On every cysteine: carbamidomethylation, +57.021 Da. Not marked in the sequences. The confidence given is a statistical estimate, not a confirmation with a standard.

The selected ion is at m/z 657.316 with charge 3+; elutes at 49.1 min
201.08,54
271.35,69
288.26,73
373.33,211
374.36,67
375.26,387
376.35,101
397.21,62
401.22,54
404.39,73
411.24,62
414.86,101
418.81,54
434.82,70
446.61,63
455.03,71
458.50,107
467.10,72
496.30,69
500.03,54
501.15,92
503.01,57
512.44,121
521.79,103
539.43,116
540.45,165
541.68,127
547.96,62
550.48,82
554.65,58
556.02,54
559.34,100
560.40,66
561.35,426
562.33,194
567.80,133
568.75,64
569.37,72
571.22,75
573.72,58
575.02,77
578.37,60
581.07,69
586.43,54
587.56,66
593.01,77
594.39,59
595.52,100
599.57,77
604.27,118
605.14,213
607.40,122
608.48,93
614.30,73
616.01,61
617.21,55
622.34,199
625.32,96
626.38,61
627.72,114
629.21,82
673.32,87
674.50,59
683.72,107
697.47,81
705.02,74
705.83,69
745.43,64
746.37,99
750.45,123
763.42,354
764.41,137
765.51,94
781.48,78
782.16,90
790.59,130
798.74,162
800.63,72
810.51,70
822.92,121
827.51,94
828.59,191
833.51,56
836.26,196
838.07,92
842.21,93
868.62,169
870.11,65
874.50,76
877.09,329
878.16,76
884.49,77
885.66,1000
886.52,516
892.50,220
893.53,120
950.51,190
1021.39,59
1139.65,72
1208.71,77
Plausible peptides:
  SITKENYNQEW[Oxidation]WSLR, very likely, 85%
  SITKENYNQEWW[Oxidation]SLR, long shot, 5%
Modifications: oxidation on W11; Calculated mass: 1968.9330 Da; Backbone bonds with an ion: 10 of 14; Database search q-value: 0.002
Fragment ions for the leading candidate:
288.26	y2
375.26	y3
561.35	y4
763.42	y5
892.50	y6
567.80	y8^2
885.66	y13^2
201.08	b2
559.34	b5
673.32	b6
418.81	b7^2
950.51	b8
604.27	b10^2
798.74	b12^2
842.21	b13^2
745.43	y5-18
746.37	y5-17
874.50	y6-18
595.52	b10-18^2
376.35	y3 M+1
562.33	y4 M+1
764.41	y5 M+1
893.53	y6 M+1

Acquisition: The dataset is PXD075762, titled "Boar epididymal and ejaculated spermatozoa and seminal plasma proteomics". Source species: Sus scrofa domesticus. SDS protein extraction, SDS-PAGE (4-20%) cut into 20 bands, in-gel digestion, C18 zip-tip cleanup; nanoLC (PepMap C18 50 cm, 90 min gradient) on LTQ Orbitrap Velos, positive DDA top-20 CID. Sample details: strain: Pietrain; material: ejaculated spermatozoa; health: mature fertile; fraction: gel band 3; extract: SDS extraction, SDS-PAGE in-gel tryptic digest. Protein cleavage by trypsin. Acquisition details: instrument LTQ Orbitrap Velos, fragmentation CID. MS2 resolution: low (0.5 m/z tolerance).